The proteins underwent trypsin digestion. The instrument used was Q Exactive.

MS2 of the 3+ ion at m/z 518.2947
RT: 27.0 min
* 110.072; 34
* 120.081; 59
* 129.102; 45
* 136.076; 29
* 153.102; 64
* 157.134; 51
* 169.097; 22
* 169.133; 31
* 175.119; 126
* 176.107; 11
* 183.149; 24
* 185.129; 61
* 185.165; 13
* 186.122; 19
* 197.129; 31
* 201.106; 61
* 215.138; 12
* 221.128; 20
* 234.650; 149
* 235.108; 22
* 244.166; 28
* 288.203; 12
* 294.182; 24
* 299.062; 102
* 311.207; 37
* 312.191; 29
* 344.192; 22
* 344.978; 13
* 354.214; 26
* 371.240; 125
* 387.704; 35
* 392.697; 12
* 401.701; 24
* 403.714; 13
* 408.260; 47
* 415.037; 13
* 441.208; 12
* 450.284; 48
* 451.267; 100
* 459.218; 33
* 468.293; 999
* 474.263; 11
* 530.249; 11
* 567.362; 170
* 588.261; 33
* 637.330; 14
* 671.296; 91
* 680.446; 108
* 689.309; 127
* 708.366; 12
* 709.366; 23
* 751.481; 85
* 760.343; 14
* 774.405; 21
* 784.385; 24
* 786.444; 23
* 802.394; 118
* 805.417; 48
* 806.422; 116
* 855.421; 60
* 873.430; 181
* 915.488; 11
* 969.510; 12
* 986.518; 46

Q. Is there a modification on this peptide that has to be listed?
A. Modifications to report: none.

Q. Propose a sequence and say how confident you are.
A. ASGKDETIALVPPVR, 0.99

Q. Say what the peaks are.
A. 157.134: int. IA-CO, 169.133: int. VP-CO, 175.119: y1, 185.129: int. IA, 186.122: y3^2, 197.129: int. VP, 215.138: int. TI, 234.650: y4^2, 294.182: int. VPP, 344.192: b4, 354.214: y3-NH3, 371.240: y3, 392.697: b8-H2O^2, 401.701: b8^2, 441.208: b5-H2O, 450.284: y4-H2O, 451.267: y4-NH3, 459.218: b5, 468.293: y4, 567.362: y5, 588.261: b6, 671.296: b7-H2O, 680.446: y6, 689.309: b7, 751.481: y7, 784.385: b8-H2O, 802.394: b8, 855.421: b9-H2O, 873.430: b9, 986.518: b10

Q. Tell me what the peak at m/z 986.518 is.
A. m/z 986.518 is identified as b10, representing the first 10 residues (ASGKDETIAL), charge 1+.

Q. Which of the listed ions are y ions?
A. y1, y3, y4, y5, y6 and y7.

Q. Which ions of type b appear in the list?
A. b4, b5, b6, b7, b8, b9 and b10.

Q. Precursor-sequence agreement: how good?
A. Error in ppm: +0.1 (calculated m/z 518.2946).